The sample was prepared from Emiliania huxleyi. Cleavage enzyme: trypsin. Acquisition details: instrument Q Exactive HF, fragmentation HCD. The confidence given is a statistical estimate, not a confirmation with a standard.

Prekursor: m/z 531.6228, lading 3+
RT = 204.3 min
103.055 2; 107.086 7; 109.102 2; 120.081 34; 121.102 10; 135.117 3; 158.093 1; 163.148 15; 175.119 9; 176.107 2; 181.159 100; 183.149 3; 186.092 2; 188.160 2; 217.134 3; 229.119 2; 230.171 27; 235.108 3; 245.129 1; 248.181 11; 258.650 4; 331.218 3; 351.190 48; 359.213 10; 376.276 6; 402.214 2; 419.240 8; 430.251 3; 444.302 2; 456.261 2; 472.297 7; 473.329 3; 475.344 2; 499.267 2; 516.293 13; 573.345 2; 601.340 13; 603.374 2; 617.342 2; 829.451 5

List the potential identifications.
  [+229.1629]-ELEIDFTPPFR (confidence 99%)

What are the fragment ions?
120.081: imm(F)
158.093: y1-NH3
175.119: y1
230.171: whole tag
258.650: y4^2
331.218: a1
359.213: b1
402.214: y3-NH3
419.240: y3
444.302: a2
472.297: b2
499.267: y4-NH3
516.293: y4
573.345: a3
601.340: b3
617.342: y5
829.451: b5

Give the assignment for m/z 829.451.
The ion at m/z 829.451 is b5, corresponding to the first 5 residues (ELEID), charge 1+.

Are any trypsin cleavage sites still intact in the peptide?
No, none.